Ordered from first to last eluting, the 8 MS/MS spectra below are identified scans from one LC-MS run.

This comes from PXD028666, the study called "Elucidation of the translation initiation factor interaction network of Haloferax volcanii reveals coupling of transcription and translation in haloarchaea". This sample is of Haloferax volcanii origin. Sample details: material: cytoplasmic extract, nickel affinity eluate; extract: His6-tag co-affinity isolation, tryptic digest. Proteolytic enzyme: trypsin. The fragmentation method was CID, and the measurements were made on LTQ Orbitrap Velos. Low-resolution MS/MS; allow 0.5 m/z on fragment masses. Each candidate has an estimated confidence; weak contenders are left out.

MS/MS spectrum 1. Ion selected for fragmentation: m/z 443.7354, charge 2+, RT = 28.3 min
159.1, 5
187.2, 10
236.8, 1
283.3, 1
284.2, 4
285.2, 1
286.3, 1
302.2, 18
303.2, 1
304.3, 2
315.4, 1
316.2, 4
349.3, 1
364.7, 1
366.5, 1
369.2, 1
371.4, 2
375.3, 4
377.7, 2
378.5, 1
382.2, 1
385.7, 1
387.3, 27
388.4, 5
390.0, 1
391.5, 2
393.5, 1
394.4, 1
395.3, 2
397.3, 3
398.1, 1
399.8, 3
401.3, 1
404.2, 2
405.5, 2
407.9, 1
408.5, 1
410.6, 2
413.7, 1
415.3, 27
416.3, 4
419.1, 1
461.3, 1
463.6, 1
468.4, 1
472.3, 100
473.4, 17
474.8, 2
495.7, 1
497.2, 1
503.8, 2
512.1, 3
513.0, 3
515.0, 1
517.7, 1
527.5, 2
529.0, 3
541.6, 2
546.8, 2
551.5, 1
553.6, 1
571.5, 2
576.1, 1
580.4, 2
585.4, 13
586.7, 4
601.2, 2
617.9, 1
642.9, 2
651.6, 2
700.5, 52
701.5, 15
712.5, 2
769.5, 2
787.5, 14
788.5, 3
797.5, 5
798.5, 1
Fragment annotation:
y3 +AER: 375.3
y4 +P: 472.3
y5 +L: 585.4
y6 +D: 700.5
y7 +S: 787.5
b2 +VS: 187.2
b3 +D: 302.2
b4 +L: 415.3
b3-H2O: 284.2
b4-H2O: 397.3
a2: 159.1
a4: 387.3
b4 iso1: 416.3
y4 iso1: 473.4
y6 iso1: 701.5
y7 iso1: 788.5
Shortlist:
- VSDLPAER | firm
Cleavages seen: 5 of 7
Precursor neutral mass: 885.456 Da
Residues the ladder does not order: A6-R8

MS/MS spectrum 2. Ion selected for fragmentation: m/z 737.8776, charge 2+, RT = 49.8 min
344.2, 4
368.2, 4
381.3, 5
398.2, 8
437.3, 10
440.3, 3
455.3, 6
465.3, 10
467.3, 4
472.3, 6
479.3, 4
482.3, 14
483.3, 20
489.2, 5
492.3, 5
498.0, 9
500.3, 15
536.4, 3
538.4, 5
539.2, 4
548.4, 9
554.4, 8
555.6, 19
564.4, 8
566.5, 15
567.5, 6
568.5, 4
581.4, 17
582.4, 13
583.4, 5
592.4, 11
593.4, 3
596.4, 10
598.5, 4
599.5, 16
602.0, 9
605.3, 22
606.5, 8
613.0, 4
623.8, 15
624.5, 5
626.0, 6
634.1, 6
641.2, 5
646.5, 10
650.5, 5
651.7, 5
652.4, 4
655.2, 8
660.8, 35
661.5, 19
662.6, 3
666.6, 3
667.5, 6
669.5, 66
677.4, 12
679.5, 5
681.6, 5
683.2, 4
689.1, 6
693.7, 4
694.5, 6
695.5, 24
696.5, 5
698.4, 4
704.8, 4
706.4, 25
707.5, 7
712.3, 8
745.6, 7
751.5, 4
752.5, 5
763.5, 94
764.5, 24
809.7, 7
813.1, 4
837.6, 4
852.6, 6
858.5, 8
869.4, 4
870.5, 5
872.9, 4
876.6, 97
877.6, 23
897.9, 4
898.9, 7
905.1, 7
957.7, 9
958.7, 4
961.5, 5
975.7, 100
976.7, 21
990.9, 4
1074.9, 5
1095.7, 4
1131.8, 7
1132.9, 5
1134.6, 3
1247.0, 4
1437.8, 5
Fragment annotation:
y6: 548.4
y7 +G: 605.3
y8 +T: 706.4
y9 +G: 763.5
y10 +L: 876.6
y11 +V: 975.7
y13(2+) +GV: 566.5
y14(2+) +D: 623.8
y15(2+) +G: 652.4
b6: 500.3
b7 +V: 599.5
b10 +LGT: 870.5
y9-H2O: 745.6
y10-H2O: 858.5
y11-H2O: 957.7
b6-H2O: 482.3
b6-NH3: 483.3
b7-H2O: 581.4
b8-H2O: 694.5
b8-NH3: 695.5
b9-H2O: 751.5
b9-NH3: 752.5
b10-H2O: 852.6
a6: 472.3
b8-NH3 iso1: 696.5
y8 iso1: 707.5
y9 iso1: 764.5
y10 iso1: 877.6
y11 iso1: 976.7
Shortlist:
- NGGDGVVLGTGSVSGAK | firm
Cleavages seen: 9 of 16
Protein's organism: Haloferax volcanii
Precursor neutral mass: 1473.741 Da
Residues the ladder does not order: N1-G2, G5-V6, S12-K17

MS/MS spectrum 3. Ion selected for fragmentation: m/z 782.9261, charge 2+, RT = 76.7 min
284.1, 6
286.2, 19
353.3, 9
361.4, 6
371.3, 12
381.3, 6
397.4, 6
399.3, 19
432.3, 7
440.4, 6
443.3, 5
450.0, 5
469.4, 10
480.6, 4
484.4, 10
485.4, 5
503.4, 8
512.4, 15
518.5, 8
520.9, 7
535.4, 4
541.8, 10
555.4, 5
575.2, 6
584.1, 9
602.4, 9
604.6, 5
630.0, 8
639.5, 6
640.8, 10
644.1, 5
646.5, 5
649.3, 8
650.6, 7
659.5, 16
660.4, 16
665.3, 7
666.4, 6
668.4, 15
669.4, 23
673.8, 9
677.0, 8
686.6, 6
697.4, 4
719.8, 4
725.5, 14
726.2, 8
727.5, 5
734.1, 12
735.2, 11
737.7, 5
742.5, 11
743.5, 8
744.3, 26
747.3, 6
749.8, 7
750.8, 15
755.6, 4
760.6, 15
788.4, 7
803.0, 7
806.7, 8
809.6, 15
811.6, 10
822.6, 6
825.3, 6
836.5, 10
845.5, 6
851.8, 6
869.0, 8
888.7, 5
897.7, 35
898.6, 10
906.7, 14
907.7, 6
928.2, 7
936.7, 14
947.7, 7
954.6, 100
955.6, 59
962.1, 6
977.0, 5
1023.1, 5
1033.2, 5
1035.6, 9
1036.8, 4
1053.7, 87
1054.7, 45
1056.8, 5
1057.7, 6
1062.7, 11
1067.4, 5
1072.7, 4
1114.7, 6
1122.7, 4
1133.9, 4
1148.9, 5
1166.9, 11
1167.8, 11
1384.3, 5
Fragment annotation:
y3 +GER: 361.4
y4 +A: 432.3
y5 +A: 503.4
y6 +V: 602.4
y7 +G: 659.5
y8 +T: 760.6
y9 +H: 897.7
y10 +G: 954.6
y11 +V: 1053.7
y12(2+) +I: 584.1
y13(2+) +L: 640.8
y15(2+) +IG: 725.5
b3 +DIG: 286.2
b4 +L: 399.3
b5 +I: 512.4
b7 +VG: 668.4
b9 +HT: 906.7
b11 +GV: 1062.7
b12 +A: 1133.9
y8-H2O: 742.5
y11-H2O: 1035.6
b4-H2O: 381.3
b7-H2O: 650.6
b9-H2O: 888.7
a4: 371.3
a5: 484.4
y9 iso1: 898.6
b9 iso1: 907.7
y10 iso1: 955.6
y11-H2O iso1: 1036.8
y11 iso1: 1054.7
Shortlist:
- DIGLIVGHTGVAAGER | firm
Cleavages seen: 12 of 15
Protein's organism: Haloferax volcanii
Precursor neutral mass: 1563.838 Da
Residues the ladder does not order: I2-G3, G14-R16

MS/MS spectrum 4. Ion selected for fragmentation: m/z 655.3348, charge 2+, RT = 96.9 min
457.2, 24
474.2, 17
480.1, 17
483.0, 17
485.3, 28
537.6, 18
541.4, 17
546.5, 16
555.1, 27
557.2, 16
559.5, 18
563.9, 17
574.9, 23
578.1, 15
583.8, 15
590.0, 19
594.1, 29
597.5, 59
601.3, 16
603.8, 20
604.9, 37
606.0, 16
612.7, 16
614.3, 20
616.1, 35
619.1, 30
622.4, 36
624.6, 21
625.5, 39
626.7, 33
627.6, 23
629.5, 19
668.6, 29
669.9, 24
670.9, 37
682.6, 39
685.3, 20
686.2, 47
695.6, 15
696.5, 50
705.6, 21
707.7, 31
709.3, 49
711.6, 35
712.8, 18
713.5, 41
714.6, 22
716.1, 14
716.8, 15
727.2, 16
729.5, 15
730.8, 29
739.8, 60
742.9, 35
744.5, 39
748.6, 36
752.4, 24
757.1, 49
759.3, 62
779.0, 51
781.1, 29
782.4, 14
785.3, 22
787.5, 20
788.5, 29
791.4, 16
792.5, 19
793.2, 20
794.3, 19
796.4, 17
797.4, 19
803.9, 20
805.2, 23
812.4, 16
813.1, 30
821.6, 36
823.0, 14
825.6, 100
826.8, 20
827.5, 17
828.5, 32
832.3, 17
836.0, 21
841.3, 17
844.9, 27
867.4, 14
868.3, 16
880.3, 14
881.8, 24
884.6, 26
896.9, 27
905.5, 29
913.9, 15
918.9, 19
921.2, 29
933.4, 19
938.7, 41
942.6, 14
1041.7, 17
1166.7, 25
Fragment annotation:
y5: 597.5
y6 +V: 696.5
y7 +E: 825.6
y8 +I: 938.7
b7: 713.5
b10 +NLT: 1041.7
b7-H2O: 695.6
b7 iso1: 714.6
y7 iso1: 826.8
Shortlist:
- SANVIEVNLTYS | good
Cleavages seen: 5 of 11
Precursor neutral mass: 1308.655 Da
Residues the ladder does not order: S1-V4, N8-T10, Y11-S12

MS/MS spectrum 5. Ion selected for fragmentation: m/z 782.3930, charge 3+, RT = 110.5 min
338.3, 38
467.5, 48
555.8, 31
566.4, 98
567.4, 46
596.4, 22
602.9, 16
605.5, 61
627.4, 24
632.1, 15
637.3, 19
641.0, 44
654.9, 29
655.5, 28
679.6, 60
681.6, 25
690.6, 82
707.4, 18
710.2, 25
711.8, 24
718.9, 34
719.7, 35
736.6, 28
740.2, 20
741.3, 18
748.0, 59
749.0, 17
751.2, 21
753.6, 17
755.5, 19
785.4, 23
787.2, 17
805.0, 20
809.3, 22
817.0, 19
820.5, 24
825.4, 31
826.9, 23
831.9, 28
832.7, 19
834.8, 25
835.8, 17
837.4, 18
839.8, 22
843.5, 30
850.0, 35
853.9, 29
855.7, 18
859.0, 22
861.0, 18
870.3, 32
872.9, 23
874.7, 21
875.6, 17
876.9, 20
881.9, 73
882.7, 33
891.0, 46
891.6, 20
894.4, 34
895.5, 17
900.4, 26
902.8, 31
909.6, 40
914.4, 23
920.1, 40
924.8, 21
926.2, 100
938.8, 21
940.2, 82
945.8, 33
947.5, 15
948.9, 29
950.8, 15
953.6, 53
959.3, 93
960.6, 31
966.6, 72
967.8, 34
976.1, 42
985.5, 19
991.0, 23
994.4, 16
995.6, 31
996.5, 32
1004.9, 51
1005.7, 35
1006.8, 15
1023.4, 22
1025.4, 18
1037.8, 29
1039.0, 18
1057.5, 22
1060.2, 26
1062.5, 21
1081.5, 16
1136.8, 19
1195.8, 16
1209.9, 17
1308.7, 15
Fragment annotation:
y2 +YR: 338.3
y3 +E: 467.5
y4 +V: 566.4
y5 +L: 679.6
y7 +ET: 909.6
y8 +G: 966.6
y9 +A: 1037.8
y10 +V: 1136.8
b11(2+): 555.8
b12(2+) +V: 605.5
b13 +V: 1308.7
b13(2+): 654.9
b14(2+) +A: 690.6
b15(2+) +G: 718.9
b19(2+): 940.2
b20(2+) +E: 1004.9
y7-H2O: 891.6
y4 iso1: 567.4
y8 iso1: 967.8
Shortlist:
- DLGGTVHSVDEVVAGETLVEYR | good
Cleavages seen: 9 of 21
Protein's organism: Haloferax volcanii
Precursor neutral mass: 2344.157 Da
Residues the ladder does not order: D1-E11, E16-T17, Y21-R22

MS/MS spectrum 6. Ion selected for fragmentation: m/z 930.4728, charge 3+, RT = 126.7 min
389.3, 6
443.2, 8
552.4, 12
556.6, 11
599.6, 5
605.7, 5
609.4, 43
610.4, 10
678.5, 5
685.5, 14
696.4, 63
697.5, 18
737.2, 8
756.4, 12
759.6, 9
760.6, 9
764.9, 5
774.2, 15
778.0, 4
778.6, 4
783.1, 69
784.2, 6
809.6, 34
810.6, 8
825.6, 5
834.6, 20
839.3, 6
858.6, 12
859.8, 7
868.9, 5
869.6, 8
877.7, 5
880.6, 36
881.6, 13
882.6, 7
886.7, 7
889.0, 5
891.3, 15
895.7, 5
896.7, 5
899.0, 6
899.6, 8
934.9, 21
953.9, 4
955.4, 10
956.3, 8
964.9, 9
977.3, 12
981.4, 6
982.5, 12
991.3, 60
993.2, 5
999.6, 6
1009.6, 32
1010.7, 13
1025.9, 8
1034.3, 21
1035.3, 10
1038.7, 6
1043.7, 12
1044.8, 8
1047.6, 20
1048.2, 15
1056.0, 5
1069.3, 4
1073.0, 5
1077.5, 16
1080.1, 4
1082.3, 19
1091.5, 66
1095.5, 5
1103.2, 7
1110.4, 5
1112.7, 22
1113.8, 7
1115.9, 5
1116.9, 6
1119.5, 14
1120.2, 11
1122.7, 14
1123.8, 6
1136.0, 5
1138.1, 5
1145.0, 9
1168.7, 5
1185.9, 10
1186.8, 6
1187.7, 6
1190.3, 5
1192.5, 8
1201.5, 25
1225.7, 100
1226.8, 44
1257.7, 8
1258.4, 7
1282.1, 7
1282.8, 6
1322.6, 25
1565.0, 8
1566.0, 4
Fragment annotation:
y3 +LEK: 389.3
y4 +Y: 552.4
y5 +G: 609.4
y6 +S: 696.4
y7 +L: 809.6
y8 +A: 880.6
y9 +E: 1009.6
y10 +L: 1122.7
y14(2+): 783.1
y22(2+): 1282.1
b9: 1112.7
b10 +I: 1225.7
b14(2+): 834.6
b15(2+) +L: 891.3
b16(2+) +E: 955.4
b17(2+) +A: 991.3
b18(2+) +L: 1047.6
b19(2+) +S: 1091.5
b20(2+) +G: 1119.5
b21(2+) +Y: 1201.5
b22(2+) +L: 1257.7
y6-H2O: 678.5
y14-H2O(2+): 774.2
b19-H2O(2+): 1082.3
b23(2+) or b11: 1322.6
y5 iso1: 610.4
y6 iso1: 697.5
y7 iso1: 810.6
y8 iso1: 881.6
y9 iso1: 1010.7
b9 iso1: 1113.8
y10 iso1: 1123.8
b10 iso1: 1226.8
Shortlist:
- ILEQELRDDIPTDELEALSGYLEK | firm
Cleavages seen: 12 of 23
Protein's organism: Haloferax volcanii
Precursor neutral mass: 2788.397 Da
Residues the ladder does not order: E3-D9, P11-E14, E23-K24

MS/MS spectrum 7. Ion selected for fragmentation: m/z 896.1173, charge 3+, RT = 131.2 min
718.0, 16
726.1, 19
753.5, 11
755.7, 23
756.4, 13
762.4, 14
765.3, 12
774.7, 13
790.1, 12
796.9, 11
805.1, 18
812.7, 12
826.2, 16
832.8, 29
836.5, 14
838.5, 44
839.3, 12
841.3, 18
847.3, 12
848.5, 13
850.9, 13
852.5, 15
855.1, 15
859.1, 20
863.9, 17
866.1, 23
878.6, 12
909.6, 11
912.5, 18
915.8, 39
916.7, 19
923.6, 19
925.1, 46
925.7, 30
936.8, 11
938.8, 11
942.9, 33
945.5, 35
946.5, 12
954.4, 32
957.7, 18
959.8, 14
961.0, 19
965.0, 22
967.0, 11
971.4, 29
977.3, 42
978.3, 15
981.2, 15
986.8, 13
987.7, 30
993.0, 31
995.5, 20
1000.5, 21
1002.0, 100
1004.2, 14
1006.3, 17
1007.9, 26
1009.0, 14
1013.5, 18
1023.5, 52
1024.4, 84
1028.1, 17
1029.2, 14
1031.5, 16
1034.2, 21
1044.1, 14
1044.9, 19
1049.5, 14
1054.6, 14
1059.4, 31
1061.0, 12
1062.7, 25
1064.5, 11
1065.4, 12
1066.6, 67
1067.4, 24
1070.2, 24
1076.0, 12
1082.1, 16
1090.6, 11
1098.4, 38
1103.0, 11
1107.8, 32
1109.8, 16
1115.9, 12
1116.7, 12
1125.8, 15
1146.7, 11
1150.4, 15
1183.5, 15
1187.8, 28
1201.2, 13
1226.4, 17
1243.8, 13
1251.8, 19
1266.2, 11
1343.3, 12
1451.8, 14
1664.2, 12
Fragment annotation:
y8: 838.5
y9 +A: 909.6
y10 +N: 1023.5
y18(2+): 961.0
b13(2+): 726.1
b17(2+): 925.1
b20(2+) +PAD: 1066.6
Shortlist:
- VFGTDVFDEVDLLNVNAPADVPSPR | good
Cleavages seen: 6 of 24
Protein's organism: Haloferax volcanii
Precursor neutral mass: 2685.330 Da
Residues the ladder does not order: V1-F7, D8-L13, N14-V15, P18-D20, V21-R25

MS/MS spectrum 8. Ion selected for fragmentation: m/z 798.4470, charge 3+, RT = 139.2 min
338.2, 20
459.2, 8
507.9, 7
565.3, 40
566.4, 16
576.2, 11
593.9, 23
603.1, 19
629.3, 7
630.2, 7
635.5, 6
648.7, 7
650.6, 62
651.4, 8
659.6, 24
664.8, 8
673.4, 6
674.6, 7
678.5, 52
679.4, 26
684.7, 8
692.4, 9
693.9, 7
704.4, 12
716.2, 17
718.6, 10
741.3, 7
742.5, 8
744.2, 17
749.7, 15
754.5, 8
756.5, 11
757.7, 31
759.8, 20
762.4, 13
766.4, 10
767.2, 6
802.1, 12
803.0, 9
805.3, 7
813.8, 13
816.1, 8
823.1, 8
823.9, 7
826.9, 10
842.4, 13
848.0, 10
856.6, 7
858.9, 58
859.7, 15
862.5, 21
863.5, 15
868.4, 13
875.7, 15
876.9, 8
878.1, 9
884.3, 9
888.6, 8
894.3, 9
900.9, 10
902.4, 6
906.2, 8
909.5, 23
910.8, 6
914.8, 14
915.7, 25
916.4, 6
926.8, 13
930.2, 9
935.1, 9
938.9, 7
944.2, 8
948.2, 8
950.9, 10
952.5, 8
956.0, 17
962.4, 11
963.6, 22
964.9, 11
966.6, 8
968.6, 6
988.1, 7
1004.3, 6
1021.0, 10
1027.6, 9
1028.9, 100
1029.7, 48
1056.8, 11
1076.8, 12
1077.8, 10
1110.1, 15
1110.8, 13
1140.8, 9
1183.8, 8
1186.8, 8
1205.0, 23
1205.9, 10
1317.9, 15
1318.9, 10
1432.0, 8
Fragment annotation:
y2 +YR: 338.2
y4 +NL: 565.3
y5 +I: 678.5
y7 +AL: 862.5
y8 +T: 963.6
y9 +L: 1076.8
b4: 459.2
b6 +LT: 673.4
b11(2+): 603.1
b12(2+) +I: 659.6
b13(2+) +L: 716.2
b14(2+) +T: 766.4
b15(2+) +A: 802.1
b16(2+) +L: 858.9
b19(2+) +INL: 1028.9
b20(2+) +Y: 1110.1
b7-H2O: 742.5
b11-H2O(2+): 593.9
b12-H2O(2+): 650.6
b14-H2O(2+): 757.7
b17-H2O(2+): 906.2
y4 iso1: 566.4
y5 iso1: 679.4
y9 iso1: 1077.8
Shortlist:
- (+42.01)-SSIELTSSQKTILTALINLYR | good
- SSIELTSSQK(+42.01)TILTALINLYR | speculative
Cleavages seen: 11 of 20
Precursor neutral mass: 2392.319 Da
Residues the ladder does not order: S1-E4, L5-T6, S7-T11, N18-L19